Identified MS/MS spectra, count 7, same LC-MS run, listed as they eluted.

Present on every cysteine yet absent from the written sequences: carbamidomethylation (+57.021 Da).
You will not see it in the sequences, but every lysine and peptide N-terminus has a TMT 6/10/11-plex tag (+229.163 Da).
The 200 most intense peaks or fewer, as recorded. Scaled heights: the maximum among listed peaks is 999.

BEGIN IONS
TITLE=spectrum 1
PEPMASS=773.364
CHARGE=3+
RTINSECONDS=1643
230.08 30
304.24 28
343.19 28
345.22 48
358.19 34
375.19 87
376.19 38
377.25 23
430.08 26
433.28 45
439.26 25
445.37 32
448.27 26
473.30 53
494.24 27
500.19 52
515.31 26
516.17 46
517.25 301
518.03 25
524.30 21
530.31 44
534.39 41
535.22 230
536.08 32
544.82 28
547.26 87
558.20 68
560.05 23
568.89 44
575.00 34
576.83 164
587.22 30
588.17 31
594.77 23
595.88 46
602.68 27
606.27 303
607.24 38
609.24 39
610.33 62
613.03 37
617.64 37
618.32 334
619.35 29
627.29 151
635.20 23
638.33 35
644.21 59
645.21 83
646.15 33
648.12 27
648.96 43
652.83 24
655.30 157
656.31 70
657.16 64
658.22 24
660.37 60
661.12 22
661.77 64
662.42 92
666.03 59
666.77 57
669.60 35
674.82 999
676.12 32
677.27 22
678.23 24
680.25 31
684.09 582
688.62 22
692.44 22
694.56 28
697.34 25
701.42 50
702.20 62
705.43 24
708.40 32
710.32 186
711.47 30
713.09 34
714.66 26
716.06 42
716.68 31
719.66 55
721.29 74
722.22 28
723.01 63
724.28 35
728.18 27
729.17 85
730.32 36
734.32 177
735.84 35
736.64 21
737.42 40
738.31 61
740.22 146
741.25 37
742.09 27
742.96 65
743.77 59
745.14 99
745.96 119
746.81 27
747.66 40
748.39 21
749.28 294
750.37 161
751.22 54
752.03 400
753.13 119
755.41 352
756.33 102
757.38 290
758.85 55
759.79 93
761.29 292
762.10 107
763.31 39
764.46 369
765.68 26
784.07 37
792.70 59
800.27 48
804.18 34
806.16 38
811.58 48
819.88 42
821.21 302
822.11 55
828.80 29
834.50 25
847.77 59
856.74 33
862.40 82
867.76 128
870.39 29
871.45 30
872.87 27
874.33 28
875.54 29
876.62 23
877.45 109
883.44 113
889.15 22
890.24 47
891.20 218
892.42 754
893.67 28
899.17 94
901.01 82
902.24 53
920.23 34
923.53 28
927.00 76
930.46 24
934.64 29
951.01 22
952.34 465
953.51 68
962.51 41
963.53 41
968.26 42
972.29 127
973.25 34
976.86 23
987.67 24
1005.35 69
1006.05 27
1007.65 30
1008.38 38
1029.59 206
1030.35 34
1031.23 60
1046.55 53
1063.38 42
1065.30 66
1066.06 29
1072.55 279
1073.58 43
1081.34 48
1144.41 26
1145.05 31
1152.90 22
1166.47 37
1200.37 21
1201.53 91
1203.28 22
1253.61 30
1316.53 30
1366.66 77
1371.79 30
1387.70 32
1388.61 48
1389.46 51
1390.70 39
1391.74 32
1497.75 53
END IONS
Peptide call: AFVDSGAQM(ox)TIMSQACAER
Certainty: confident, 99%
Other candidates: none close
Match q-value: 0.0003
Assigned peaks: 375.19: y3; 448.27: b2; 535.22: y4; 536.08: y4+i; 547.26: b3; 576.83: b9(2+); 606.27: y5; 607.24: y5+i; 618.32: b10-H2O(2+); 627.29: b10(2+); 662.42: b4; 674.82: b11-H2O(2+); 684.09: b11(2+); 734.32: y6; 749.28: b5 or b12(2+); 821.21: y7; 822.11: y7+i; 877.45: b7; 883.44: b15-H2O(2+); 892.42: b15(2+); 952.34: y8; 953.51: y8+i; 972.29: b16(2+); 1072.55: b18(2+); 1166.47: y10; 1253.61: b10; 1366.66: b11; 1497.75: b12

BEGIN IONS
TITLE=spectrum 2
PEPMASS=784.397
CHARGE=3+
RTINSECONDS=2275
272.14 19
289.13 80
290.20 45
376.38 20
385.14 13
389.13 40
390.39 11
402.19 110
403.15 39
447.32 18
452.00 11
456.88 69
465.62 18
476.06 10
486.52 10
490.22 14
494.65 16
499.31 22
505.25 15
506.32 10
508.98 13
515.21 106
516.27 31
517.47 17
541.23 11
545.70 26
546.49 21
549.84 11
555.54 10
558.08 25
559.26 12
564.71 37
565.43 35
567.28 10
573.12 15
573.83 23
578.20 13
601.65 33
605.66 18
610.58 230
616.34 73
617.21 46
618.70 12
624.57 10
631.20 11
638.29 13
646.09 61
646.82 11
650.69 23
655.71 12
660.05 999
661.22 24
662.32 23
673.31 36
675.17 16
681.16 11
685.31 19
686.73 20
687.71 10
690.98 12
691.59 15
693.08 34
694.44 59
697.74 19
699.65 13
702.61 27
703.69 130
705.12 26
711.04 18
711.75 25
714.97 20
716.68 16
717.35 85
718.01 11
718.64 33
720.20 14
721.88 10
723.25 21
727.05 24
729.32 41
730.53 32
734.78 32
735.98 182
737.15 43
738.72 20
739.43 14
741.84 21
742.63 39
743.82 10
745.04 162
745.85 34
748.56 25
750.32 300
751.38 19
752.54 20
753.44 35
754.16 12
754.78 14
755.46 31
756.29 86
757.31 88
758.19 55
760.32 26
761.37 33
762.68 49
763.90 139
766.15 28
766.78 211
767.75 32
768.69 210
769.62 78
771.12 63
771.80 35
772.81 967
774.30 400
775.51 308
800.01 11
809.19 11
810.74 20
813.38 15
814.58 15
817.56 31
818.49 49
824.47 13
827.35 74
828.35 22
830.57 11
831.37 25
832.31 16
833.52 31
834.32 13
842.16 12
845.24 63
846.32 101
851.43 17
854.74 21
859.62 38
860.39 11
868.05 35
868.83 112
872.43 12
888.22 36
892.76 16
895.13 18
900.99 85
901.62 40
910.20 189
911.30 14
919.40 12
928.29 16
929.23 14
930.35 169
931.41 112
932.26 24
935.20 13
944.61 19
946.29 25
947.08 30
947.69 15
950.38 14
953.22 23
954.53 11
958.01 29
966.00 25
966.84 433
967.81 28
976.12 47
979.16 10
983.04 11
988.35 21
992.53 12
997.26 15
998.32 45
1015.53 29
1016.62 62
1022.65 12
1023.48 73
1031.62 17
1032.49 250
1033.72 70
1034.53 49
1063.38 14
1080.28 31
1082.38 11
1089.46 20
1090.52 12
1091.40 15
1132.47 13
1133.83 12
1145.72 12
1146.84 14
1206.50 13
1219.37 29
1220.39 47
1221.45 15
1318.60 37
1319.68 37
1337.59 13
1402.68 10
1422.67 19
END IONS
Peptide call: AGEADGTVCEVSTAGTTLLNR
Certainty: confident, 99%
Other candidates: none close
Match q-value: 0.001
Assigned peaks: 289.13: y2; 402.19: y3; 403.15: y3+i; 515.21: y4; 516.27: y4+i; 610.58: b10(2+); 616.34: y5; 660.05: b11(2+); 673.31: b5; 703.69: b12(2+); 717.35: y6; 745.04: b13-H2O(2+); 756.29: y7-H2O; 757.31: y7-NH3; 758.19: y7-NH3+i; 774.30: y7; 827.35: y8-H2O; 868.83: b16(2+); 930.35: b8; 931.41: b8+i; 966.84: b18-H2O(2+); 1032.49: b19(2+); 1219.37: b10; 1318.60: b11; 1319.68: b11+i

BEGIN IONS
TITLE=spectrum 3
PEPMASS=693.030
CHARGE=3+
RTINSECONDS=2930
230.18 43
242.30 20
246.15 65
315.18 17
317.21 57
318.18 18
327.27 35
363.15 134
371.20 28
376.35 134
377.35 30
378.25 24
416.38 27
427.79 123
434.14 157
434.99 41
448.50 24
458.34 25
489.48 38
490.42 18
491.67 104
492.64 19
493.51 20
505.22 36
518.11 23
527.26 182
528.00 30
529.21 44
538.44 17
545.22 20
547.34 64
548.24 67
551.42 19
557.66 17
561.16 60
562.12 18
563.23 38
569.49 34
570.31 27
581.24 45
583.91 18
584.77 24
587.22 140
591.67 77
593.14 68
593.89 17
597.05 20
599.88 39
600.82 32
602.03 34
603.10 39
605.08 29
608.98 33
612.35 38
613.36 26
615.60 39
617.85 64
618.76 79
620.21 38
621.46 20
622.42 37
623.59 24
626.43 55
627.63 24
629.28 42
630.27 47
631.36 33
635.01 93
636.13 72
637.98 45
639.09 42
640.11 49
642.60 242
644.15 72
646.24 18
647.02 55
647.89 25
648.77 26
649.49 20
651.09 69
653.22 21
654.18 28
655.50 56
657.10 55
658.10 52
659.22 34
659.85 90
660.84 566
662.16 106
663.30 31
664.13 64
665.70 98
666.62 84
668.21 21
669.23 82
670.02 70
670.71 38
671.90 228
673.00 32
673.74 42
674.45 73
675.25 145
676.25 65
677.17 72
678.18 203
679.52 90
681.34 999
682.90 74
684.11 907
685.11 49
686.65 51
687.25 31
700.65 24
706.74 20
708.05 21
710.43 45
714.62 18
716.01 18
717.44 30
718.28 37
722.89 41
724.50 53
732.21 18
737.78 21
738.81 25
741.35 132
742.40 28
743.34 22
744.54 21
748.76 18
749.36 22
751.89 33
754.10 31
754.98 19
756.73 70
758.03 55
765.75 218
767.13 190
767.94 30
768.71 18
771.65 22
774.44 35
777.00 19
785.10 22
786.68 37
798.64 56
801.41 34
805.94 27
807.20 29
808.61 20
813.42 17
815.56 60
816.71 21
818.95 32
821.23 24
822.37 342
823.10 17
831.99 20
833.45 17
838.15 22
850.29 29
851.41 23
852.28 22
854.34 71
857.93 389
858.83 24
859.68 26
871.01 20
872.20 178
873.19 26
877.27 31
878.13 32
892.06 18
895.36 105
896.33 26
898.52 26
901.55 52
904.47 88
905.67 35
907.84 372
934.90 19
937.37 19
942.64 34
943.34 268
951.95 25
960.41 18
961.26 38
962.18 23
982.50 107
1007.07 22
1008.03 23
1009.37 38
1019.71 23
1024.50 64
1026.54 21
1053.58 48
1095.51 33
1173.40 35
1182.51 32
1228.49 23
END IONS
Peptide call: GPEEVLQAEQGYLASTR
Certainty: probable, 90%
Other candidates: none close
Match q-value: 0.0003
Assigned peaks: 363.15: y3; 427.79: b6(2+); 434.14: y4; 434.99: y4+i; 527.26: b8(2+); 547.34: y5; 659.85: y12-H2O(2+); 669.23: y12(2+); 675.25: b11-H2O(2+); 684.11: b11(2+); 710.43: y6; 741.35: b5; 742.40: b5+i; 765.75: b12(2+); 767.13: y7; 767.94: y7+i; 822.37: b13(2+); 854.34: b6; 857.93: b14(2+); 895.36: y8; 896.33: y8+i; 982.50: b7; 1024.50: y9; 1053.58: b8; 1095.51: y10; 1182.51: b9

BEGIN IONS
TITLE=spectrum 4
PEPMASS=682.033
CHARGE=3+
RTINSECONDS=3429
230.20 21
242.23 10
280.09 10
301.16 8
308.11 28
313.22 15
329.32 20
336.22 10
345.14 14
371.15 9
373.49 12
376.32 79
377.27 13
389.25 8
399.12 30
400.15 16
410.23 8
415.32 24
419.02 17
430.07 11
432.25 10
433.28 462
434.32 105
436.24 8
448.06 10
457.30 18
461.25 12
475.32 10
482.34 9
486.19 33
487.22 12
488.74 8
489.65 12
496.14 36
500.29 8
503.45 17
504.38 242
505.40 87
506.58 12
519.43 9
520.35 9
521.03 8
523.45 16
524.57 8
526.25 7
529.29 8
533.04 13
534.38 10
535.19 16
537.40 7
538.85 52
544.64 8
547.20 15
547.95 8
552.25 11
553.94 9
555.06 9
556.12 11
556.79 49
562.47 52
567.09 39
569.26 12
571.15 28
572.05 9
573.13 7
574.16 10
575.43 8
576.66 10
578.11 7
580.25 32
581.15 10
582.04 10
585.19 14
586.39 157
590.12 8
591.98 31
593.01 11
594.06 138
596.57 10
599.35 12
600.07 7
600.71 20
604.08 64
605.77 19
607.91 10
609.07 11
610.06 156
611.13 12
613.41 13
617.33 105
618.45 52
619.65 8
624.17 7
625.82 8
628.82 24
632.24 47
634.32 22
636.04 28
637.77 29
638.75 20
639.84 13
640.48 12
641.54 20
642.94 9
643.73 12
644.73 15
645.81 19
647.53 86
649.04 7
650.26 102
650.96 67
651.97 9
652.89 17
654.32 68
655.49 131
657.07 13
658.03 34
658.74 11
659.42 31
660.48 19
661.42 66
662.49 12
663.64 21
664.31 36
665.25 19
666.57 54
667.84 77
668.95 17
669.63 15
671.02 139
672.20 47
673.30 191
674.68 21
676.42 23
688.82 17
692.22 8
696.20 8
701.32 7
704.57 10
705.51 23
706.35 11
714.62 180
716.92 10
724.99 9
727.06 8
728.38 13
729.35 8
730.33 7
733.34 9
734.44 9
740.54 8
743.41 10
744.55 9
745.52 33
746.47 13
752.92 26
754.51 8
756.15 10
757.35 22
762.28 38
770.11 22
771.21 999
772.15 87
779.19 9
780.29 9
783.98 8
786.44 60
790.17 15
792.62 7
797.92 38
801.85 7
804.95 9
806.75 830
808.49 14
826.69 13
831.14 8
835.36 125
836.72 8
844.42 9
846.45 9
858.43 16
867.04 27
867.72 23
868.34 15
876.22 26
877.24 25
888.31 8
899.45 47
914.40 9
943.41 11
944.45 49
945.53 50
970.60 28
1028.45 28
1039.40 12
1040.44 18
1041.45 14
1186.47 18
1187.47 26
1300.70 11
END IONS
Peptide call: DPETGFYM(ox)LQLAGK
Certainty: probable, 90%
Other candidates: none close
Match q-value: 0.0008
Assigned peaks: 376.32: y1; 377.27: y1+i; 415.32: y2-H2O; 433.28: y2; 434.32: y2+i; 504.38: y3; 505.40: y3+i; 594.06: b8(2+); 617.33: y4; 618.45: y4+i; 650.26: b9(2+); 654.32: b4-H2O; 714.62: b10(2+); 745.52: y5; 746.47: y5+i; 771.21: b11(2+); 806.75: b12(2+); 835.36: b13(2+)

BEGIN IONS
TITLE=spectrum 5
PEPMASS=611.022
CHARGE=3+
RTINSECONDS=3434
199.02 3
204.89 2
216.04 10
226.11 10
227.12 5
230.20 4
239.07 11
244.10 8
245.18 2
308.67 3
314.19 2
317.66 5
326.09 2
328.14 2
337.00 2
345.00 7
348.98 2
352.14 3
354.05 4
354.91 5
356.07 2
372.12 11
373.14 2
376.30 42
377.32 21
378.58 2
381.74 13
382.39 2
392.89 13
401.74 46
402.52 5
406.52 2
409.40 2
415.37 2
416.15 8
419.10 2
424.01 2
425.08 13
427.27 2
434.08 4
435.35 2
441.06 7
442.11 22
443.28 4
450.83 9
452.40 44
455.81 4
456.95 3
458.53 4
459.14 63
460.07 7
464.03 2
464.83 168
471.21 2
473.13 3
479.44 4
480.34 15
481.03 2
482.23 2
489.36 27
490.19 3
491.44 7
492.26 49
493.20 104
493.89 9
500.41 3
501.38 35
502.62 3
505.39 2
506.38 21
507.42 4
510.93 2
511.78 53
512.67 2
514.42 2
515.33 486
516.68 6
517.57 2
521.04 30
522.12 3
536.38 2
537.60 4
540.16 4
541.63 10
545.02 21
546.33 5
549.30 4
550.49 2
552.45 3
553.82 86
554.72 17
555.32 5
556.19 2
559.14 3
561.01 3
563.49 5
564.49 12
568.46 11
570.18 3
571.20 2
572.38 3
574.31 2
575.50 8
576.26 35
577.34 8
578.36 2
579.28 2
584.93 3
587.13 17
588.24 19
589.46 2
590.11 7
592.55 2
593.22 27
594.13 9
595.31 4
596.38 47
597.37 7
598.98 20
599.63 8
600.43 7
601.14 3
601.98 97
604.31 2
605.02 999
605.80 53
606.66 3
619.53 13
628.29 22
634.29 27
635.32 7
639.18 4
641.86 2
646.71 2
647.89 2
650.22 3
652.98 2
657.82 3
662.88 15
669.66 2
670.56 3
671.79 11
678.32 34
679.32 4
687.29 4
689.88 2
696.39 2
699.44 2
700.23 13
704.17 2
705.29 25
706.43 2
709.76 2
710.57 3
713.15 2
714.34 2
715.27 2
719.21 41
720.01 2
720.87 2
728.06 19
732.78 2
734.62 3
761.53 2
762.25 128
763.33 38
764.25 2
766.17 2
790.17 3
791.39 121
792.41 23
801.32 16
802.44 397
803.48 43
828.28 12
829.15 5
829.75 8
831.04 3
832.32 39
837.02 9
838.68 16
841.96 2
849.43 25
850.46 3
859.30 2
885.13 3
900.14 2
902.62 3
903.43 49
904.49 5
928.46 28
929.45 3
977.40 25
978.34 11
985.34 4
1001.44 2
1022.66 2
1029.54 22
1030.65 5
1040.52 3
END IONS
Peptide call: FPGFIHTPESLK
Certainty: confident, 99%
Other candidates: none close
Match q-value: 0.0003
Assigned peaks: 376.30: y1; 401.74: y5(2+); 452.40: y6(2+); 464.83: b6(2+); 489.36: y2; 490.19: y2+i; 511.78: y7-H2O(2+); 515.33: b7(2+); 576.26: y3; 577.34: y3+i; 605.02: precursor-H2O(3+); 628.29: b9(2+); 678.32: b4; 679.32: b4+i; 705.29: y4; 706.43: y4+i; 791.39: b5; 792.41: b5+i; 802.44: y5; 803.48: y5+i; 903.43: y6; 904.49: y6+i; 928.46: b6; 929.45: b6+i; 1029.54: b7; 1030.65: b7+i

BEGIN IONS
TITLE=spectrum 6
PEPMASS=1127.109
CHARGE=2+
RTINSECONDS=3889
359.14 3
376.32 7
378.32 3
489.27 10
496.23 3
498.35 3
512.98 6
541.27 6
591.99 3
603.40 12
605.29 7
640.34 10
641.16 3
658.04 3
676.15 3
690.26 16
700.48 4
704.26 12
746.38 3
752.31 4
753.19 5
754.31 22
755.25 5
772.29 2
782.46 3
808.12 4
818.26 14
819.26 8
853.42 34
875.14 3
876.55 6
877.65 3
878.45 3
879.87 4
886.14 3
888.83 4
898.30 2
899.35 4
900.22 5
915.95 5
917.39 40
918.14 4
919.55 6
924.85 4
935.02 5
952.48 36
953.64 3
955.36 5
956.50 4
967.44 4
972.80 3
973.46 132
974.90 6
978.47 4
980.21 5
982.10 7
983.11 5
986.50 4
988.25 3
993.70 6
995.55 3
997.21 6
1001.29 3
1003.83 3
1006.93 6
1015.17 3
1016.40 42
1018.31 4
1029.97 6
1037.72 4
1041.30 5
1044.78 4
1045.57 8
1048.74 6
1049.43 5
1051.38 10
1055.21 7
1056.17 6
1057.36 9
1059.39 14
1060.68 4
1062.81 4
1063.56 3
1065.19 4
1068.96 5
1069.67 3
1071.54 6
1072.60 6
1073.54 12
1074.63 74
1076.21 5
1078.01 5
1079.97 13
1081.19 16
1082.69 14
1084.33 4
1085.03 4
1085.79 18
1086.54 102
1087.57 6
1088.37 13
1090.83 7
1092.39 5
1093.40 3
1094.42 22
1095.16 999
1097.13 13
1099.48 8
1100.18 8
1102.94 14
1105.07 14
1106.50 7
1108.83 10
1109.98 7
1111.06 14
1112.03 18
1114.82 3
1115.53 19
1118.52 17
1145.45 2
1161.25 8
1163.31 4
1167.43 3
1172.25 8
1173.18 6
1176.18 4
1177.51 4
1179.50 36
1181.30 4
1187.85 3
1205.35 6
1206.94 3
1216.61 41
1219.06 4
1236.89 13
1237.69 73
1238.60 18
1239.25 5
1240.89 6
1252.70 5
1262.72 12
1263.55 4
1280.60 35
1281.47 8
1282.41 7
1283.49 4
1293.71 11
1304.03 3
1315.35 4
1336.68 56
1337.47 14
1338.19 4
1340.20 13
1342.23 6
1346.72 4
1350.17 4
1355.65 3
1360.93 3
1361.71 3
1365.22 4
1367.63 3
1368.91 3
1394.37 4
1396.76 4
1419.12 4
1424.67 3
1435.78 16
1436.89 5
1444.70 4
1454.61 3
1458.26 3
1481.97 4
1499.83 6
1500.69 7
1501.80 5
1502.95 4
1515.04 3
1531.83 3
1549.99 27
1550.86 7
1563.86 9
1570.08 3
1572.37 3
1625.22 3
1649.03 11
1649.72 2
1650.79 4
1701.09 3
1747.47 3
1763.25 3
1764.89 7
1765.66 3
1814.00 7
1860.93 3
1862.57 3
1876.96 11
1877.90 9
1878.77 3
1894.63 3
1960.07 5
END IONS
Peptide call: M(ox)NNVNVVYTPWSNLK
Certainty: confident, 99%
Other candidates: none close
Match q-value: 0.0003
Assigned peaks: 917.39: b6; 973.46: y6; 1016.40: b7; 1074.63: y7; 1179.50: b8; 1237.69: y8; 1238.60: y8+i; 1280.60: b9; 1281.47: b9+i; 1336.68: y9; 1549.99: y11; 1550.86: y11+i

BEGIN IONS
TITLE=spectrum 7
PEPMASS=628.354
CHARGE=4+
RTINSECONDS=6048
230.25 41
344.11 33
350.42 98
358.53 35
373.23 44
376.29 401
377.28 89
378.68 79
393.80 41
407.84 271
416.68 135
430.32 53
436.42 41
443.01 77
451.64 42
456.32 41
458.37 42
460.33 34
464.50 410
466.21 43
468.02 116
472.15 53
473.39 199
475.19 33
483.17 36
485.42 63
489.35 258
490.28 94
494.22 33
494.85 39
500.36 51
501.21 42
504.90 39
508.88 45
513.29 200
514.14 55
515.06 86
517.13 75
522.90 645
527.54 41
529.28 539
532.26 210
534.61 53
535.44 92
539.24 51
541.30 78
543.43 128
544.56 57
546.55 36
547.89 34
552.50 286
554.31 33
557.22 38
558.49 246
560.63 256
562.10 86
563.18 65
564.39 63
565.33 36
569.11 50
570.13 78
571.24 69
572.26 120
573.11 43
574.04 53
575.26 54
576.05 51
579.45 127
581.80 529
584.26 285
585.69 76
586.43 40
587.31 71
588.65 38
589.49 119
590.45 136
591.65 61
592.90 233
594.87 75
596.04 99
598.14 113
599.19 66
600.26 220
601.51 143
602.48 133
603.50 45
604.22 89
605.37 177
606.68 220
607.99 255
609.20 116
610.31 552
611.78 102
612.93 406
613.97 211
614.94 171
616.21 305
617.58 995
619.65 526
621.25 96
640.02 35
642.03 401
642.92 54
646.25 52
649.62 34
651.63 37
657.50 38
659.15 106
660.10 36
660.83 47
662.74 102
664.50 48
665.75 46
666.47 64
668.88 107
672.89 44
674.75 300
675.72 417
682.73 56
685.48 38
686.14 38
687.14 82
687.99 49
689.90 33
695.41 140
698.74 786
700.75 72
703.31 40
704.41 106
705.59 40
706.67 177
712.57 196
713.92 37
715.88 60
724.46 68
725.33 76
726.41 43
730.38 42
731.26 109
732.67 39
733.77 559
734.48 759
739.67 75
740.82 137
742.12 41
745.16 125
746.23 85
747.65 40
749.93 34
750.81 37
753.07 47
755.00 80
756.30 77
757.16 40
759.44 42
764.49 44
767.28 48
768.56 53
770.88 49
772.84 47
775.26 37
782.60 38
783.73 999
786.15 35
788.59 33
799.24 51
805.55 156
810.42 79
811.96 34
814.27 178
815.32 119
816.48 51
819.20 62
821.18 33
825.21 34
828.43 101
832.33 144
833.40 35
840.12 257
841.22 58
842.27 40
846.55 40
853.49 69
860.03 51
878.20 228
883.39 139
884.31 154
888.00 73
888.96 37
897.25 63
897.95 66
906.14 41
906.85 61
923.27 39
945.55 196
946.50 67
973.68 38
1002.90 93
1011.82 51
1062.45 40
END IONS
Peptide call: ELCLSLVALCRPLPVTFHR
Certainty: confident, 99%
Other candidates: none close
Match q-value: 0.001
Assigned peaks: 522.90: y13(3+) or b7(2+); 562.10: y9(2+); 642.03: y10(2+); 698.74: y11(2+); 733.77: y12(2+); 783.73: y13(2+); 832.33: b5; 833.40: b5+i; 840.12: y14(2+); 878.20: b13(2+); 945.55: b6; 946.50: b6+i

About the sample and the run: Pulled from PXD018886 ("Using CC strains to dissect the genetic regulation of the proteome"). In terms of species, the sample is from Mus musculus. Recorded for this sample: material: liver; strain: Collaborative Cross inbred strains (mixed); mixed: 10 Collaborative Cross mice of both sexes plus pooled reference channel. The peptides come from proteins digested with trypsin. Precursors were fragmented using CID; instrument: Orbitrap Fusion Lumos. Fragment masses are of low resolution, good to about 0.5 m/z.